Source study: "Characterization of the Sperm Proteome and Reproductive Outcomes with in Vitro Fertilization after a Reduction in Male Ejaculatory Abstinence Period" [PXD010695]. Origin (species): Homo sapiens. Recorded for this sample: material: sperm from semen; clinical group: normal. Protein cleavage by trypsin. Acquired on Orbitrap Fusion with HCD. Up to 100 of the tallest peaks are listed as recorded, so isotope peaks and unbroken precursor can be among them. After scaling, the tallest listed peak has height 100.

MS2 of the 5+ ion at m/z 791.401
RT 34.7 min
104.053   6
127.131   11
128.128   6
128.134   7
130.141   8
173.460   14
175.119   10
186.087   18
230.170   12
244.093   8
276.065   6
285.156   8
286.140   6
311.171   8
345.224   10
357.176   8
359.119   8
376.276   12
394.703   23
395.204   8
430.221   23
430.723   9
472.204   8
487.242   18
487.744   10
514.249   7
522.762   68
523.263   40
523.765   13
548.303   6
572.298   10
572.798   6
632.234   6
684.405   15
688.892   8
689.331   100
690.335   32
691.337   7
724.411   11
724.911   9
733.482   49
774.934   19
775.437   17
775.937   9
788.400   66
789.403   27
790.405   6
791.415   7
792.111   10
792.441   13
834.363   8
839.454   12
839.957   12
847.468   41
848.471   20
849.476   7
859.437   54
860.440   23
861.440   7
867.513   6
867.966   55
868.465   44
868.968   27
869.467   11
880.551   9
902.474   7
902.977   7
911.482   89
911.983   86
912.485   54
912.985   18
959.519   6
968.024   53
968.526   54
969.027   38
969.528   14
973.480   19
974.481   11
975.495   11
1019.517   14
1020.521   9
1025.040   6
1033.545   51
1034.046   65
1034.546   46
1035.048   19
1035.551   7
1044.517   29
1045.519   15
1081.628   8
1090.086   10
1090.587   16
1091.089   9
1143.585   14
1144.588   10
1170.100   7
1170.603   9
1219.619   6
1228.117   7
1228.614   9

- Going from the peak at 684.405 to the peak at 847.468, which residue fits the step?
  The gap amounts to 163.063; the matching residue is tyrosine (Y) at residue mass 163.063.

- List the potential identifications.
  [TMT6plex]-AEGSDVANAVLDGADC[Carbamidomethyl]IMLSGETAK[TMT6plex]GDYPLEAVR [very high]

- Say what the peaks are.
  immonium M = 104.053, reporter ion = 127.131, reporter ion = 128.128, reporter ion = 128.134, reporter ion = 130.141, y1 = 175.119, internal-AN = 186.087, intact tag = 230.170, internal-DGA = 244.093, internal-DC[Carbamidomethyl] = 276.065, internal-VAN = 285.156, internal-DVA = 286.140, y3 = 345.224, internal-LDGA = 357.176, internal-DGAD = 359.119, y6 = 684.405, y10^2 = 688.892, b5 = 689.331, b5 13C = 690.335, b5 13C2 = 691.337, y11^2 = 724.411, y11^2 13C = 724.911, y12^2 = 774.934, y12^2 13C = 775.437, y12^2 13C2 = 775.937, b6 = 788.400, b6 13C = 789.403, b6 13C2 = 790.405, y13^2 = 839.454, y13^2 13C = 839.957, y7 = 847.468, y7 13C = 848.471, y7 13C2 = 849.476, b7 = 859.437, b7 13C = 860.440, b7 13C2 = 861.440, y14^2 = 867.966, y14^2 13C = 868.465, y14^2 13C2 = 868.968, y14^2 13C3 = 869.467, y15-H2O^2 = 902.474, y15-H2O^2 13C = 902.977, y15^2 = 911.482, y15^2 13C = 911.983, y15^2 13C2 = 912.485, y15^2 13C3 = 912.985, y16-NH3^2 = 959.519, y16^2 = 968.024, y16^2 13C = 968.526, y16^2 13C2 = 969.027, y16^2 13C3 = 969.528, b8 = 973.480, b8 13C = 974.481, y9 = 1019.517, y9 13C = 1020.521, y17^2 = 1033.545, y17^2 13C = 1034.046, y17^2 13C2 = 1034.546, y17^2 13C3 = 1035.048, b9 = 1044.517, b9 13C = 1045.519, y18^2 = 1090.086, y18^2 13C = 1090.587, y18^2 13C2 = 1091.089, b10 = 1143.585, b10 13C = 1144.588, y19^2 = 1170.100, y19^2 13C = 1170.603

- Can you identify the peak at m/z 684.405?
  m/z 684.405 is due to y6, that is, the last 6 residues (PLEAVR), charge 1+.

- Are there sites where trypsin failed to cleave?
  After K25; 1 in total.